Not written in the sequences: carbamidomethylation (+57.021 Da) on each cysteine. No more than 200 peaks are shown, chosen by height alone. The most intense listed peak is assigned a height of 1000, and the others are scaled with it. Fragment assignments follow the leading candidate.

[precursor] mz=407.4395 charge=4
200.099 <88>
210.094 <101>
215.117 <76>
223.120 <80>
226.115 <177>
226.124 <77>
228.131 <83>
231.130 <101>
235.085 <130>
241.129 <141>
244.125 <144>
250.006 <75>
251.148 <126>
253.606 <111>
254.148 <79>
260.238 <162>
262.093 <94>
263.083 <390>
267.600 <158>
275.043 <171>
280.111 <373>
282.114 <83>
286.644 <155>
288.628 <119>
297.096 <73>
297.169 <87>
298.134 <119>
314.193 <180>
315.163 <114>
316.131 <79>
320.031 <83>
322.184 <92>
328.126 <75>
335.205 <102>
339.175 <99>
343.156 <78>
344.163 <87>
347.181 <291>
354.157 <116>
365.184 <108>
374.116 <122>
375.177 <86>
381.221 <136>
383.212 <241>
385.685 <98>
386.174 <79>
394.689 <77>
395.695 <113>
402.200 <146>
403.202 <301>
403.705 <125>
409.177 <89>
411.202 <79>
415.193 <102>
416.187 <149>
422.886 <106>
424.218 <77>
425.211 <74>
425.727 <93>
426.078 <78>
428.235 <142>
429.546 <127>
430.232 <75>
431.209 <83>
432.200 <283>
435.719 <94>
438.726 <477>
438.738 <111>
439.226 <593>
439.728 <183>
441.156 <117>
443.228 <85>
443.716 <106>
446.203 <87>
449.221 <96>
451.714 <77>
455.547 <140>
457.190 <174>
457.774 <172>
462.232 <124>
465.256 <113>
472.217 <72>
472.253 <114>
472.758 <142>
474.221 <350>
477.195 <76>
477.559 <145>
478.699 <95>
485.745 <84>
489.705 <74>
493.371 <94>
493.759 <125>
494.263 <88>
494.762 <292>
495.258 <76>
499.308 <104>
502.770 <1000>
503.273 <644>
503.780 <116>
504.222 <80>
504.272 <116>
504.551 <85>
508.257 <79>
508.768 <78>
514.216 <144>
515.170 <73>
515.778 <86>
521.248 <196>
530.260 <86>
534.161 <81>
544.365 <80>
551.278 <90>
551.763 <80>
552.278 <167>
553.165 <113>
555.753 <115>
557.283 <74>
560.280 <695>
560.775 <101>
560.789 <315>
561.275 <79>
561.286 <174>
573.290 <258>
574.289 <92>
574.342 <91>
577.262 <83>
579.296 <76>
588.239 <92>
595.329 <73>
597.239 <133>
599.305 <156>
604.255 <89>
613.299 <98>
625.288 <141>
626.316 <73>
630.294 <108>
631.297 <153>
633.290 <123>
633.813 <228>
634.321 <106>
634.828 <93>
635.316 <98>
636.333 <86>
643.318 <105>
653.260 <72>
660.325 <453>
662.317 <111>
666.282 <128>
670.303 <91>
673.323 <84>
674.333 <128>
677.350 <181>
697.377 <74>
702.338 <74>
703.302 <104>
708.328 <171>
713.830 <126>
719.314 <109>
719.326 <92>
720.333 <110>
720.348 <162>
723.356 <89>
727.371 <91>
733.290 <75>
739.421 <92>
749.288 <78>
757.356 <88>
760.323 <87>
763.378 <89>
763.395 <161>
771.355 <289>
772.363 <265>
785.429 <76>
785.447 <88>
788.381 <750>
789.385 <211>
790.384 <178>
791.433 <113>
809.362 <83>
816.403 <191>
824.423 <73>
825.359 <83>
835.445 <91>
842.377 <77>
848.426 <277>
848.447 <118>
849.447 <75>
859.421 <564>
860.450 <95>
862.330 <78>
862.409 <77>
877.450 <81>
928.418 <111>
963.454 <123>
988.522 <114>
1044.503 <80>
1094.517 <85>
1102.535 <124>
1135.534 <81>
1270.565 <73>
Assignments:
y(5)+	677.350
y(5)++	339.175
y(6)++	403.202
y(7)++	438.726
y(8)++	502.770
y(9)++	560.280
y(10)++	633.813
y(10)+++	422.886
y(11)++	713.830
y(2)-NH3+	314.193
y(3)-NH3+	474.221
y(4)-NH3+	573.290
y(5)-NH3+	660.325
y(6)-NH3+	788.381
y(6)-NH3++	394.689
y(7)-NH3+	859.421
y(8)-H2O++	493.759
y(9)-NH3+	1102.535
y(9)-H2O++	551.278
y(9)-NH3++	551.763
b(6)-H2O+	733.290
int(DKA)	315.163
int(FDKA)	462.232
y(6)++ isotope	403.705
y(8)-H2O++ isotope	494.263
y(8)++ isotope	503.273
y(4)-NH3+ isotope	574.289
y(10)++ isotope	634.321
y(10)++ 2nd isotope	634.828
y(6)-NH3+ isotope	789.385
y(6)-NH3+ 2nd isotope	790.384
ID: AECFDKAQSVCRR (confidence 99%)
Calculated monoisotopic mass: 1625.7402 Da; Error: -7.0 ppm; Share of listed intensity explained: 29%; Bonds covered: 7 of 12; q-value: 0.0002; Protein: Bone marrow proteoglycan (Prg2, Q61878); Position in protein: 116-128; Organism: Mus musculus; Neutral mass: 1625.729 Da; Order not fixed by the main ion series: A1-E2, S9-R13

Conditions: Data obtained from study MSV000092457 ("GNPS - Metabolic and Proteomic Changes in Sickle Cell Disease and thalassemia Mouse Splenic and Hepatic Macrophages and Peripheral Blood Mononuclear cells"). Derived from Mus musculus. Sample details: material: spleen macrophages; health: beta-thalassemia; genotype: Hbbth3/+ (heterozygous beta1/beta2 globin deletion). Protease for the digest: trypsin. What were the spectra measured on? timsTOF Pro 2.